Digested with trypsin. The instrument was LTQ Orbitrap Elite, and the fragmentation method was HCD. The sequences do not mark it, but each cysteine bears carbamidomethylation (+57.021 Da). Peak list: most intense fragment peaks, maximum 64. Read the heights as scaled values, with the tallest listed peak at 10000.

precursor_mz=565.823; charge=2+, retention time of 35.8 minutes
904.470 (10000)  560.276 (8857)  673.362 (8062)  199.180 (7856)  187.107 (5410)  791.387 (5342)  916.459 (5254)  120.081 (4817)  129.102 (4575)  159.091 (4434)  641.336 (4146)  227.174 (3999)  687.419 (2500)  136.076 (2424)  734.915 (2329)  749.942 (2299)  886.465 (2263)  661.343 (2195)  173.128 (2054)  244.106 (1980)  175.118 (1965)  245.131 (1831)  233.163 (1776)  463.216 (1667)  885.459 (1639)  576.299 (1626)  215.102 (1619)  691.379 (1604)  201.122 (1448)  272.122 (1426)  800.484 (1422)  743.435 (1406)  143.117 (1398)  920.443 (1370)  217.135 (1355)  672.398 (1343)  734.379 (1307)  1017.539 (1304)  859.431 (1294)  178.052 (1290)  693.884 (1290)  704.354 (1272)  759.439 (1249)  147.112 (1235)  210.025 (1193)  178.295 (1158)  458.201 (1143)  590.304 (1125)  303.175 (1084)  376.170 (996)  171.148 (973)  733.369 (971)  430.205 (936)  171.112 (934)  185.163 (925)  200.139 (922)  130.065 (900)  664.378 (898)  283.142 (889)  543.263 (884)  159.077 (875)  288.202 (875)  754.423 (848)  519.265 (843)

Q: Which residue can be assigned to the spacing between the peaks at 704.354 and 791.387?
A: The residue matching the gap of 87.033 is serine (S), residue mass 87.032.

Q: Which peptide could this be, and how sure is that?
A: LILSQLGSDGK
Certainty: 0.99

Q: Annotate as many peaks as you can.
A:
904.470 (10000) [y9]  560.276 (8857) [?]  673.362 (8062) [?]  199.180 (7856) [a2]  187.107 (5410) [y2-NH3]  791.387 (5342) [y8]  916.459 (5254) [?]  120.081 (4817) [?]  129.102 (4575) [y1-H2O]  159.091 (4434) [?]  641.336 (4146) [?]  227.174 (3999) [b2]  687.419 (2500) [?]  136.076 (2424) [?]  734.915 (2329) [?]  749.942 (2299) [?]  886.465 (2263) [y9-H2O]  661.343 (2195) [?]  173.128 (2054) [?]  244.106 (1980) [?]  175.118 (1965) [?]  245.131 (1831) [?]  233.163 (1776) [?]  463.216 (1667) [y5]  885.459 (1639) [?]  576.299 (1626) [y6]  215.102 (1619) [?]  691.379 (1604) [?]  201.122 (1448) [?]  272.122 (1426) [?]  800.484 (1422) [?]  743.435 (1406) [?]  143.117 (1398) [?]  920.443 (1370) [?]  217.135 (1355) [?]  672.398 (1343) [?]  734.379 (1307) [?]  1017.539 (1304) [y10]  859.431 (1294) [?]  178.052 (1290) [?]  693.884 (1290) [?]  704.354 (1272) [y7]  759.439 (1249) [?]  147.112 (1235) [y1]  210.025 (1193) [?]  178.295 (1158) [?]  458.201 (1143) [?]  590.304 (1125) [?]  303.175 (1084) [?]  376.170 (996) [?]  171.148 (973) [?]  733.369 (971) [?]  430.205 (936) [?]  171.112 (934) [?]  185.163 (925) [?]  200.139 (922) [?]  130.065 (900) [?]  664.378 (898) [?]  283.142 (889) [?]  543.263 (884) [?]  159.077 (875) [?]  288.202 (875) [?]  754.423 (848) [?]  519.265 (843) [?]

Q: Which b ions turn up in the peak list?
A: b2.

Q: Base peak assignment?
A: m/z: 904.470 | Ion: y9 | Description: the last 9 residues (LSQLGSDGK), charge 1+